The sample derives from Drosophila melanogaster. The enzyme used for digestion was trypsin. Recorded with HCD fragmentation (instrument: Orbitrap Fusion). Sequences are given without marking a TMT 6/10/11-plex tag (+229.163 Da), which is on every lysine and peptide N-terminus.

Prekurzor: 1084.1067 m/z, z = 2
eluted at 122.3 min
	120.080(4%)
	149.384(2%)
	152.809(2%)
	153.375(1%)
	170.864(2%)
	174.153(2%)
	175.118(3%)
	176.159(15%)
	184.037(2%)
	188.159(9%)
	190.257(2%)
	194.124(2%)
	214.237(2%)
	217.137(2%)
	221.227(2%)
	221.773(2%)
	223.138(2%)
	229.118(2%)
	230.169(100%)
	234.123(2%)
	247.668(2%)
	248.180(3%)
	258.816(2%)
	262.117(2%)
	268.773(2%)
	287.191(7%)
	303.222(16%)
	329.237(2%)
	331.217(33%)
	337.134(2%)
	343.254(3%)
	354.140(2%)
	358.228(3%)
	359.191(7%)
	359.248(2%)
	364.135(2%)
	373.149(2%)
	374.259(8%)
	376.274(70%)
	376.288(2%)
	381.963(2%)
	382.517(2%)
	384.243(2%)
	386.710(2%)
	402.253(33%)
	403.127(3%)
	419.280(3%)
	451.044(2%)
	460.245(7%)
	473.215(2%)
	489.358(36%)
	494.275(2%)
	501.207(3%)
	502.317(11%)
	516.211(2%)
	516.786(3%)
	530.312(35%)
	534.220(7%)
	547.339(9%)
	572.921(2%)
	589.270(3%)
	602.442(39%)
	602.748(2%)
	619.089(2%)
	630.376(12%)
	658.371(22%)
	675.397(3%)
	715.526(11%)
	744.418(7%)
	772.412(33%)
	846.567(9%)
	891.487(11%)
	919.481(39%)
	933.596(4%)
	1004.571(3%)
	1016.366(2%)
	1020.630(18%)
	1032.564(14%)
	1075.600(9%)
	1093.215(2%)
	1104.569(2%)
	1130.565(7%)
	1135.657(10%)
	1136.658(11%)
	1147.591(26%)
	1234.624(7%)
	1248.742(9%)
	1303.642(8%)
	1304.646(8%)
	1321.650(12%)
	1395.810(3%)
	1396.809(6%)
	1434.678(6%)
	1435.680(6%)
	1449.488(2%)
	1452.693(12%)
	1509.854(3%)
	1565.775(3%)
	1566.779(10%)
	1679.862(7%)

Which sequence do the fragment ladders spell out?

The precursor, m/z 1084.1067 with charge state 2+, has neutral mass 2166.199 Da.

The y series goes from the C-terminus, and its starting value is water plus a proton (19.018):
y1 376.274: +357.256 = K(+229.16)
y2 489.358: +113.084 = L/I
y3 602.442: +113.084 = L/I
y4 715.526: +113.084 = L/I
y5 846.567: +131.041 = M
y6 933.596: +87.029 = S
y7 1020.630: +87.034 = S
y8 1135.657: +115.027 = D
y9 1248.742: +113.085 = L/I
y10 1395.810: +147.068 = F
y11 1509.854: +114.044 = N
Spacing between the final y ion and MH+: 657.35 = an open gap

b series | from N-terminus | start H+ (1.007):
b1 331.217: +330.210 = T with the terminal +229.16
b2 402.253: +71.036 = A
b3 530.312: +128.059 = Q
b4 658.371: +128.059 = Q
b5 772.412: +114.041 = N
b6 919.481: +147.069 = F
b7 1032.564: +113.083 = L/I
b8 1147.591: +115.027 = D
b9 1234.624: +87.033 = S
b10 1321.650: +87.026 = S
b11 1452.693: +131.043 = M
b12 1565.775: +113.082 = L/I
Subtracting water and the last b ion from MH+: 583.42 = an open gap

For the matched peptide, TAQQNFIDSSMILLK, the calculated mass is 2166.212 Da. The steps do not tell L from I, so the letters chosen there are not shown by the ladders.

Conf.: 0.99
Assignments: 376.274 = y(1), 489.358 = y(2), 602.442 = y(3), 715.526 = y(4), 846.567 = y(5), 933.596 = y(6), 1020.630 = y(7), 1135.657 = y(8), 1248.742 = y(9), 1395.810 = y(10), 1509.854 = y(11), 331.217 = b(1), 402.253 = b(2), 530.312 = b(3), 658.371 = b(4), 772.412 = b(5), 919.481 = b(6), 1032.564 = b(7), 1147.591 = b(8), 1234.624 = b(9), 1321.650 = b(10), 1452.693 = b(11), 1565.775 = b(12), 359.248 = y(1)-17, 384.243 = b(2)-18, 1130.565 = b(8)-17, 1303.642 = b(10)-18, 1434.678 = b(11)-18, 1435.680 = b(11)-17, 303.222 = a(1), 374.259 = a(2), 502.317 = a(3), 630.376 = a(4), 744.418 = a(5), 891.487 = a(6), 1004.571 = a(7), 1075.600 = parent-17^2+, 229.118 = internal ID, 234.123 = internal NF-28, 262.117 = internal NF, 120.080 = Imm-F, 230.169 = tag ion, 1136.658 = y(8) M+1, 1304.646 = b(10)-18 M+1